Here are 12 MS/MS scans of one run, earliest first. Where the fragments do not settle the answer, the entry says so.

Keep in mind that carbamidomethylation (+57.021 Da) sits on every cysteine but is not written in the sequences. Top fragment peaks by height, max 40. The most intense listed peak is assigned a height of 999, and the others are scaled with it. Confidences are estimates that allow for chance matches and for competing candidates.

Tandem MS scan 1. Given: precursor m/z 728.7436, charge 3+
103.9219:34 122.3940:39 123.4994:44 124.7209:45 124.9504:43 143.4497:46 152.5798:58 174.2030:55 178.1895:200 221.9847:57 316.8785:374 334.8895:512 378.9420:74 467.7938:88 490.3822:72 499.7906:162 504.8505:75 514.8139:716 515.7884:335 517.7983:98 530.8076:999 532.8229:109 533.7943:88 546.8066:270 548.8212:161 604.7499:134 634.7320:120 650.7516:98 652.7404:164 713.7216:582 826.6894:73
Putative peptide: unassigned

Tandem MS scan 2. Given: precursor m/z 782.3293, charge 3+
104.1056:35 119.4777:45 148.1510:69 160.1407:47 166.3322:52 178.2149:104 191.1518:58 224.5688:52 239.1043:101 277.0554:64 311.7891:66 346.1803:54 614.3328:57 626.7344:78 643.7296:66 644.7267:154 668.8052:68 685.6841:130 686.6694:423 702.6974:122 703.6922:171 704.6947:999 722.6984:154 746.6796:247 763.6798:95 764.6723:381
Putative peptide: unidentified

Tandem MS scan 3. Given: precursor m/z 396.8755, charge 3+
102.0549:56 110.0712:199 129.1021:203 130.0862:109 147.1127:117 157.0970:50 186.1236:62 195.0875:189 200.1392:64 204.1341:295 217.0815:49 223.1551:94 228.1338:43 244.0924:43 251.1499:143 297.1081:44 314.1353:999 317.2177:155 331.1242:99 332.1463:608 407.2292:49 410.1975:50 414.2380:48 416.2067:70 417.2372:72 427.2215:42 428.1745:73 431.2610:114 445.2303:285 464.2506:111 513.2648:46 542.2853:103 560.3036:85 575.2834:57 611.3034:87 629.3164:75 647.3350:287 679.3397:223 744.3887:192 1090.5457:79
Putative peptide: GHHLPSENLGK, probability 0.99
Modified residues: none
Monoisotopic mass: 1187.6047 Da
Peak labels: y1 = 147.1127, y2 = 204.1341, y3 = 317.2177, y4 = 431.2610, y5 = 560.3036, y6 = 647.3350, y7 = 744.3887, b2 = 195.0875, b3 = 332.1463, b4 = 445.2303, b5 = 542.2853, b6 = 629.3164, y1-H2O = 129.1021, y1-NH3 = 130.0862, y2-H2O = 186.1236, y4-NH3 = 414.2380, b3-H2O = 314.1353, b4-H2O = 427.2215, b6-H2O = 611.3034, a4 = 417.2372, NL-CO internal = 200.1392, SE internal = 217.0815, HL-CO internal = 223.1551, NL internal = 228.1338, EN internal = 244.0924, HL internal = 251.1499, SEN internal = 331.1242, PSEN internal = 428.1745, immonium E = 102.0549, immonium H = 110.0712

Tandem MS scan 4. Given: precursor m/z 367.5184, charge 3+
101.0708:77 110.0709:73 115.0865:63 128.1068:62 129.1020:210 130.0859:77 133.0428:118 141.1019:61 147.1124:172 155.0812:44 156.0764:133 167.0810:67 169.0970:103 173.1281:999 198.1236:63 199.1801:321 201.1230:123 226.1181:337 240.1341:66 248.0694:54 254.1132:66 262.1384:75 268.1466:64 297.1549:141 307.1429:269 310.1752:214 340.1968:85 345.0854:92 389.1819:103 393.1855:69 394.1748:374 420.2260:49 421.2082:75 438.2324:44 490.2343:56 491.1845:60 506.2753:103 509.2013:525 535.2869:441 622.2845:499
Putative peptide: LSHSSVPMDK, probability 0.98
Modified residues: none
Monoisotopic mass: 1099.5332 Da
Peak labels: y1 = 147.1124, y2 = 262.1384, y3 = 393.1855, y4 = 490.2343, b2 = 201.1230, y1-H2O = 129.1020, y1-NH3 = 130.0859, b6-H2O 2+ = 297.1549, a2 = 173.1281, immonium H = 110.0709

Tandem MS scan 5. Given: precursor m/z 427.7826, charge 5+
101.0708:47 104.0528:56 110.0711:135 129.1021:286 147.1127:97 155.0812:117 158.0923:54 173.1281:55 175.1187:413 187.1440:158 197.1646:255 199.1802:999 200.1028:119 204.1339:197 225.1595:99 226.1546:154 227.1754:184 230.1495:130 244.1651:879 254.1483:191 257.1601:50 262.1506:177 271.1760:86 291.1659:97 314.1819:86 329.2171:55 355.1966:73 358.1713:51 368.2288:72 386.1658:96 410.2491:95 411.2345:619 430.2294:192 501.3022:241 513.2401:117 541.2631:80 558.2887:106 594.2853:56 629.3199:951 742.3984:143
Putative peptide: TLMECCRPDHGYTHDSR, probability 0.60
Peak labels: y1 = 175.1187, y2 = 262.1506, y1-NH3 = 158.0923, a2 = 187.1440, immonium M = 104.0528, immonium H = 110.0711

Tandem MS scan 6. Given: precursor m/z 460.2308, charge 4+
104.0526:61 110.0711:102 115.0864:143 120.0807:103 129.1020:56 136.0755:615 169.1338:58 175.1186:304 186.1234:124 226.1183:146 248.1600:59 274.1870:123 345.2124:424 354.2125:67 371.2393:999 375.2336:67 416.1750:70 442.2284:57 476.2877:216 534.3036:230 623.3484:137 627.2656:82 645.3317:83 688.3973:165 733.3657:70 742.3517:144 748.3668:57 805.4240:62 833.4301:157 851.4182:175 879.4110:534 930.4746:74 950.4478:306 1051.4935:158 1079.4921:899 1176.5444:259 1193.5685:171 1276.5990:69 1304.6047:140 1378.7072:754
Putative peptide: MDERPIHAEPQYPVR, probability 0.99
Modified residues: none
Monoisotopic mass: 1836.8941 Da
Peak labels: y1 = 175.1186, y2 = 274.1870, y3 = 371.2393, y3 2+ = 186.1234, y4 = 534.3036, b6 = 742.3517, b7 = 879.4110, b8 = 950.4478, b9 = 1079.4921, b10 = 1176.5444, b11 = 1304.6047, y3-NH3 = 354.2125, y5-NH3 = 645.3317, a7 = 851.4182, a9 = 1051.4935, PQ internal = 226.1183, immonium M = 104.0526, immonium H = 110.0711, immonium Y = 136.0755

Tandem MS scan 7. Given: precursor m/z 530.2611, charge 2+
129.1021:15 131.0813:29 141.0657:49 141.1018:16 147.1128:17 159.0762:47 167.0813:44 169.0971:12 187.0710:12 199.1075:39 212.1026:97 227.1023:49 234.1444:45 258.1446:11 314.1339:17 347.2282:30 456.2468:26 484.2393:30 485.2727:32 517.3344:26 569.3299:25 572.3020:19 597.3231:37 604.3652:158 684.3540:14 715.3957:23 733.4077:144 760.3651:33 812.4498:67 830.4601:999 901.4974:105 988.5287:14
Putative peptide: GELGMSPPGSK, probability 0.90
Modified residues: none
Monoisotopic mass: 1058.5066 Da
Peak labels: y1 = 147.1128, y2 = 234.1444, y5 = 485.2727, y6 = 572.3020, y8 = 760.3651, b2 = 187.0710, y1-H2O = 129.1021, a2 = 159.0762

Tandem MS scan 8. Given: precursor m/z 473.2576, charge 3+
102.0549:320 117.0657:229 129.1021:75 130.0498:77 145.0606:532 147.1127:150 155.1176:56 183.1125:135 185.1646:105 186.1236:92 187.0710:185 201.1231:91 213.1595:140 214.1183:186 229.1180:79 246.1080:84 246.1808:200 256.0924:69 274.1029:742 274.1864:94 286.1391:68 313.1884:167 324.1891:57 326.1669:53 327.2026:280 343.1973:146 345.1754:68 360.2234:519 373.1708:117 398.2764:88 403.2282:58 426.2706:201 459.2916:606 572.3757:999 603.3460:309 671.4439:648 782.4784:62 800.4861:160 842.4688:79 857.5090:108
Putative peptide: no confident match

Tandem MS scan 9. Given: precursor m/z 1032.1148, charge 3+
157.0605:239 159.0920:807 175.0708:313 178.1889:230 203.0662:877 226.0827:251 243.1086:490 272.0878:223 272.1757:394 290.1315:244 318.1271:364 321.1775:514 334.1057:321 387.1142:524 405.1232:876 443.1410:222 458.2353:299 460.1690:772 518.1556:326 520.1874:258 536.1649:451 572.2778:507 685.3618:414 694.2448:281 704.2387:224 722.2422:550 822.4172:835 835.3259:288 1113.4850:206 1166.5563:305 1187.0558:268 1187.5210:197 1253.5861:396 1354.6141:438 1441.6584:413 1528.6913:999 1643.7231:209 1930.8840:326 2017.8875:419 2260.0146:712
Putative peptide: SDSDMWINQSSSLDSSTSSQEHLNHSSK, probability 0.99
Modified residues: none
Monoisotopic mass: 3093.3218 Da
Peak labels: y3 = 321.1775, y4 = 458.2353, y5 = 572.2778, y6 = 685.3618, y7 = 822.4172, y10 = 1166.5563, y11 = 1253.5861, y12 = 1354.6141, y13 = 1441.6584, y14 = 1528.6913, y15 = 1643.7231, y18 = 1930.8840, y19 = 2017.8875, y21 = 2260.0146, y22 2+ = 1187.0558, b2 = 203.0662, b4 = 405.1232, b5 = 536.1649, b6 = 722.2422, b7 = 835.3259, b3-H2O = 272.0878, b4-H2O = 387.1142, b5-H2O = 518.1556, b6-H2O = 704.2387, a2 = 175.0708, a6 = 694.2448, NQ internal = 243.1086, MW-CO internal = 290.1315, MW internal = 318.1271, SDM internal = 334.1057, SDMW internal = 520.1874, immonium W = 159.0920

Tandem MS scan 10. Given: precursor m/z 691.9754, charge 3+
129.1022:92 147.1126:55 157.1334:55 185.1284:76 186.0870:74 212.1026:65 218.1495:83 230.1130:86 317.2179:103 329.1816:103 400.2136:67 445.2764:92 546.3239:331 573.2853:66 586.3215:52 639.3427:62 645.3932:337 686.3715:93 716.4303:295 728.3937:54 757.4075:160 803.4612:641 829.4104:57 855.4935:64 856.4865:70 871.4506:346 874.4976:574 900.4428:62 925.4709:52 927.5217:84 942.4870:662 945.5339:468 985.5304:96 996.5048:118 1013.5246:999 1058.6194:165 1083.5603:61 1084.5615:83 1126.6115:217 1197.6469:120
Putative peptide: no confident match

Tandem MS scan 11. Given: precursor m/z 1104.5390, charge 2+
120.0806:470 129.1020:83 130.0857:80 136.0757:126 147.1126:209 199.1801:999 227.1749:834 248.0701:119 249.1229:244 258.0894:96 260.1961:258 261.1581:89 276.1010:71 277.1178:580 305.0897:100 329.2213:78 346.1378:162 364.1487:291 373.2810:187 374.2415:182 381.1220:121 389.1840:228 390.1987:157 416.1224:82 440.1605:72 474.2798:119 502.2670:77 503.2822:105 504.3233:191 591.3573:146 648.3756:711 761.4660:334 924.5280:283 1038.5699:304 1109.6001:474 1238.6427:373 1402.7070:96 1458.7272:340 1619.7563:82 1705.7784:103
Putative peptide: LIFESCGYEANYLGSMLIK, probability 0.99
Modified residues: only the fixed ones
Monoisotopic mass: 2207.0643 Da
Peak labels: y1 = 147.1126, y2 = 260.1961, y3 = 373.2810, y4 = 504.3233, y5 = 591.3573, y6 = 648.3756, y7 = 761.4660, y8 = 924.5280, y9 = 1038.5699, y10 = 1109.6001, y11 = 1238.6427, y13 = 1458.7272, y15 = 1705.7784, b2 = 227.1749, b3 = 374.2415, b4 = 503.2822, y1-H2O = 129.1020, y1-NH3 = 130.0857, a2 = 199.1801, SC internal = 248.0701, FE-CO internal = 249.1229, GSM-H2O internal = 258.0894, IF internal = 261.1581, GSM internal = 276.1010, FE internal = 277.1178, SCG internal = 305.0897, FES-H2O internal = 346.1378, FES internal = 364.1487, CGY internal = 381.1220, LGSM internal = 389.1840, IFE internal = 390.1987, immonium F = 120.0806, immonium Y = 136.0757

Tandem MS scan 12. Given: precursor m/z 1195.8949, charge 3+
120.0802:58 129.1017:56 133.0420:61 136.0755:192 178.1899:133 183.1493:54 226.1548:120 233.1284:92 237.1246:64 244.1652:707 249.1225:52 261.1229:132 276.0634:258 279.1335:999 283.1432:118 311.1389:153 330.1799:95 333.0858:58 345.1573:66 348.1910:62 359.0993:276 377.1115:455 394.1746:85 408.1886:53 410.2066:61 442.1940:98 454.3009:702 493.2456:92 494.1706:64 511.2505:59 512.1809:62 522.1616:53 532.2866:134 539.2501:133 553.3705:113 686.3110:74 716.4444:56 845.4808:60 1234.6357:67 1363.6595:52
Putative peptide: no reliable match

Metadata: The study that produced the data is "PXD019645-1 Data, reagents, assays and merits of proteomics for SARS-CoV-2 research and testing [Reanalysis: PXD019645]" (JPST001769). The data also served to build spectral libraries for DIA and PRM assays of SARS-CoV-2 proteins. The digest was prepared with trypsin. MS used: Orbitrap Fusion Lumos.